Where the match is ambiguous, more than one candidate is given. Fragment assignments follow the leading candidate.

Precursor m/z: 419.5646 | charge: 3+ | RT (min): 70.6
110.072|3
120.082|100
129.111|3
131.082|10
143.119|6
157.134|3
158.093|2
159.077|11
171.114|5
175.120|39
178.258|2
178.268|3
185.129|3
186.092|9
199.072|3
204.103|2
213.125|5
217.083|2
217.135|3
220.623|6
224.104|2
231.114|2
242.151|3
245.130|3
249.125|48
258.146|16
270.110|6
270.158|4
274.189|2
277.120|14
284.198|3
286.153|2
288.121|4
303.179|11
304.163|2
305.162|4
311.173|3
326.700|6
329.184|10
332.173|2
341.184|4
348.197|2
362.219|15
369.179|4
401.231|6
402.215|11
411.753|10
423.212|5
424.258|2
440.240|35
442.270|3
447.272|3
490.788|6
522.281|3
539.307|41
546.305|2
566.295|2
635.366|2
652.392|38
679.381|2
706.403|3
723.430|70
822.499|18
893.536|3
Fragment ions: 175.120 -> y1 +R, 303.179 -> y2 +Q, 440.240 -> y3 +H, 220.623 -> y3²⁺, 539.307 -> y4 +V, 270.158 -> y4²⁺, 652.392 -> y5 +L, 326.700 -> y5²⁺, 723.430 -> y6 +A, 362.219 -> y6²⁺, 822.499 -> y7 +V, 411.753 -> y7²⁺, 893.536 -> y8 +A, 447.272 -> y8²⁺, 490.788 -> y9²⁺ +S, 277.120 -> b2 +FE, 158.093 -> y1-NH3, 286.153 -> y2-NH3, 423.212 -> y3-NH3, 522.281 -> y4-NH3, 635.366 -> y5-NH3, 706.403 -> y6-NH3, 546.305 -> y10-H2O²⁺, 249.125 -> a2, 131.082 -> internal SA-CO, 143.119 -> internal AV-CO, 157.134 -> internal AL-CO, 159.077 -> internal SA, 171.114 -> internal AV, 185.129 -> internal AL, 199.072 -> internal ES-H2O, 217.083 -> internal ES, 242.151 -> internal AVA, 258.146 -> internal SAV, 270.110 -> internal ESA-H2O, 284.198 -> internal VAL, 288.121 -> internal ESA, 329.184 -> internal SAVA, 110.072 -> immonium H, 120.082 -> immonium F
Candidate: FESAVALVHQR - 99%
PTMs: none
Molecular formula: C56H89N17O16
Mass error: +3.7 ppm
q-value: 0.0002
From protein: Glutamate synthase [NADPH] large chain (gltB, Q2K4B4)
Protein positions: 251-261
Measured neutral mass: 1255.672 Da
Stretches of unproven order: F1-E2

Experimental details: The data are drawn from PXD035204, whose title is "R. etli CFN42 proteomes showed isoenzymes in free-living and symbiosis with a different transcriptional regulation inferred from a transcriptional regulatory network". The biological material was derived from Rhizobium etli CFN 42. Sample details: strain: CFN42; material: bacteroids from root nodules; setting: symbiosis with Phaseolus vulgaris; time: 18 days post-inoculation. The sample was digested using trypsin. Precursors were fragmented using HCD; instrument: LTQ.